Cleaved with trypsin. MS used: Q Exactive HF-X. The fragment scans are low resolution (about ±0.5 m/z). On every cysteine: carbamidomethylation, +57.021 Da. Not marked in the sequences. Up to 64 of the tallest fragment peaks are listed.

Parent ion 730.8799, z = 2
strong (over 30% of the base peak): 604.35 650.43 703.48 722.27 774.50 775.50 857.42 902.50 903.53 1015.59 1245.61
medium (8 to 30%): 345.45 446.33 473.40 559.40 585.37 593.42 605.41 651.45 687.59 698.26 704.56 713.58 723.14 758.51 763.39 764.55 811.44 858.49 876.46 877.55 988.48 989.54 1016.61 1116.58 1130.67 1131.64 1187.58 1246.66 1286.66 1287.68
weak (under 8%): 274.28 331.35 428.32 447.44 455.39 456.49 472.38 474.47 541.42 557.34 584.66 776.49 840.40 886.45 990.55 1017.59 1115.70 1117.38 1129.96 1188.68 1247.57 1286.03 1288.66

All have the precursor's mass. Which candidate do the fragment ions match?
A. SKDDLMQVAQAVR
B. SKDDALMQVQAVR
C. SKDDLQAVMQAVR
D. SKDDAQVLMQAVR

(C)
Compare the matched b and y ions: 15 for A, 14 for B, 20 for C and 16 for D.

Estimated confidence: 99%
Identified fragments: 274.28 [y2], 345.45 [y3], 473.40 [y4], 604.35 [y5], 703.48 [y6], 774.50 [y7], 902.50 [y8], 1015.59 [y9], 1130.67 [y10], 1245.61 [y11], 331.35 [b3], 446.33 [b4], 559.40 [b5], 758.51 [b7], 857.42 [b8], 988.48 [b9], 1116.58 [b10], 1187.58 [b11], 1286.66 [b12], 455.39 [y4-H2O], 428.32 [b4-H2O], 541.42 [b5-H2O], 840.40 [b8-NH3], 687.59 [y12++ or b6], 722.27 [precursor-H2O++], 447.44 [b4 M+1], 474.47 [y4 M+1], 605.41 [y5 M+1], 704.56 [y6 M+1], 775.50 [y7 M+1], 858.49 [b8 M+1], 903.53 [y8 M+1], 1016.61 [y9 M+1], 1117.38 [b10 M+1], 1131.64 [y10 M+1], 1188.68 [b11 M+1], 1246.66 [y11 M+1], 1287.68 [b12 M+1]